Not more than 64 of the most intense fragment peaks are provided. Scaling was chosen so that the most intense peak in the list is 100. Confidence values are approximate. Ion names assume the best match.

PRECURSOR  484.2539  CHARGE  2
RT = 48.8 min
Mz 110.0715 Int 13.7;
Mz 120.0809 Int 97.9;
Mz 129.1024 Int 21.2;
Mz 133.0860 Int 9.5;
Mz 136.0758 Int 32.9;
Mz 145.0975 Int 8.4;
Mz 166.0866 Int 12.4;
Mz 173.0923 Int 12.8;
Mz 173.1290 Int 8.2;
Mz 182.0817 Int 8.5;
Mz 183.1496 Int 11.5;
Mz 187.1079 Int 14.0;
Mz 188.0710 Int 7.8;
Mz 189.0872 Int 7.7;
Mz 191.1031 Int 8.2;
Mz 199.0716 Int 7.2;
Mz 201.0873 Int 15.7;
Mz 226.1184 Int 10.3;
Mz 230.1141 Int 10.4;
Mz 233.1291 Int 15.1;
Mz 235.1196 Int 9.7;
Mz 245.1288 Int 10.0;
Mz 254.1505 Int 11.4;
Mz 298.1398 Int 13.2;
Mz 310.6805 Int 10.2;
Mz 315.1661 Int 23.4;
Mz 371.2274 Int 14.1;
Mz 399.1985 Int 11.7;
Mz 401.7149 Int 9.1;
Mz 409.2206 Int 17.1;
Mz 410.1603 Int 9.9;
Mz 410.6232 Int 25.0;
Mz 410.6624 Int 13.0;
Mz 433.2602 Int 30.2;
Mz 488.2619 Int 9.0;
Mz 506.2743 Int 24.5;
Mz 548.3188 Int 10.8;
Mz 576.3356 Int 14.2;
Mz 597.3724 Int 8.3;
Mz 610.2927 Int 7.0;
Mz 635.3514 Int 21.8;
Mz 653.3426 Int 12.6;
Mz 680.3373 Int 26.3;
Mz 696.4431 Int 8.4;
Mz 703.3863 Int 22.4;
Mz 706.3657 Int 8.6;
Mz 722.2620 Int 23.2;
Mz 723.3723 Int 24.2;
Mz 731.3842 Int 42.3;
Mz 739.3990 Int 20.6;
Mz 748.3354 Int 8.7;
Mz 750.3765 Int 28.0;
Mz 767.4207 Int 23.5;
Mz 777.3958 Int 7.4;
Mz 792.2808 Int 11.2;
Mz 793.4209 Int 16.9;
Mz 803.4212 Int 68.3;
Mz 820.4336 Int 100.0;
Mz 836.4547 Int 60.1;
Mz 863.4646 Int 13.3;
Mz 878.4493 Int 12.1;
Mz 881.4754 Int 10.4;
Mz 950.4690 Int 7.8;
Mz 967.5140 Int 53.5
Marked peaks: y3+ +PQA 315.1661, y6+ +AHS 610.2927, y7+ +L 723.3723, y8+ +P 820.4336, b2+ +FP 245.1288, b6+ 653.3426, b8+ +PQ 878.4493, y2-NH3+ 201.0873, y3-NH3+ 298.1398, y8-H2O++ 401.7149, internal LAHS 409.2206, internal PLAHS 506.2743, imm H 110.0715, imm F 120.0809
Interpretation: FPLAHSPQA (confident, 99%)
Chemical formula: C45H66N12O12 | Calculated mass: 966.4923 Da | Mass error: +1.0 ppm | Matched intensity: 31% | Protein: KAT8 regulatory NSL complex subunit 1 (KANSL1, Q7Z3B3) | Protein positions: 1040-1048 | Protein's organism: Homo sapiens | Stretches of unproven order: A4-S6, P7-Q8
Likely also present: MPYGLSKTA [z=2] - y2+ 191.1031, y6+ 576.3356, y7+ 739.3990, b7+ 777.3958, y8+ 836.4547

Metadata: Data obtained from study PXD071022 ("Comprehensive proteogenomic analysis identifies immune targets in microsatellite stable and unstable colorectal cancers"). Sampled organism(s): Homo sapiens. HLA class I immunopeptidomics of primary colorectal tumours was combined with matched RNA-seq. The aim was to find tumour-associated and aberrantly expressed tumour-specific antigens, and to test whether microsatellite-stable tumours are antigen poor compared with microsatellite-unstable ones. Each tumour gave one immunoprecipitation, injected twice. Conditions of this sample: material: primary tumor tissue (colon); clinical group: colorectal adenocarcinoma; extract: HLA class I peptides (W6/32 immunoprecipitation). No protease step here; the peptides were measured undigested. Measurements were performed with Orbitrap Ascend as the instrument.